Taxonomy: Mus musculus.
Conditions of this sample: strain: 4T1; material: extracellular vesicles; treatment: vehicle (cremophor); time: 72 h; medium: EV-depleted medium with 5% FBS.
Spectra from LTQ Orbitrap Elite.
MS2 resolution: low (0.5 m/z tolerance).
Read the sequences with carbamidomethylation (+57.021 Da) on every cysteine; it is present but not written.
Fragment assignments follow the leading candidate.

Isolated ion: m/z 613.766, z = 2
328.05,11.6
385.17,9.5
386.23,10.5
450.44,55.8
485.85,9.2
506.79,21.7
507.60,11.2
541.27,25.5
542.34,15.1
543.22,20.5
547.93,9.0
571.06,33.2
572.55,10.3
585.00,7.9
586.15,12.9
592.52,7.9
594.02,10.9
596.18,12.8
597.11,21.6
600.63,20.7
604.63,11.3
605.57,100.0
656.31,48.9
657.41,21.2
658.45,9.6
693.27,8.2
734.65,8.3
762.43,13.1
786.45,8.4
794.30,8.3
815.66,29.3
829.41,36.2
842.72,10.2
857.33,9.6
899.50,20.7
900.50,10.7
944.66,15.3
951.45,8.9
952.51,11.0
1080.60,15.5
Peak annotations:
ion	m/z
y4	541.27
y5 +D	656.31
y7 +GW	899.50
y7²⁺	450.44
y8²⁺ +L	506.79
b3 +[Ammonia-loss]-CAL	328.05
b4 +G	385.17
b5 +W	571.06
b8 +DHQ	951.45
b9 +E	1080.60
y3-H2O	386.23
precursor-H2O²⁺	604.63
precursor-NH3²⁺	605.57
y5 isotope	657.41
y7 isotope	900.50
Suggested sequence: [Ammonia-loss]-CALGWDHQEK
Match confidence: near certain
PTMs: ammonia loss on the N-terminus
Molecular formula: C53H75N15O17S
Intensity explained: 55%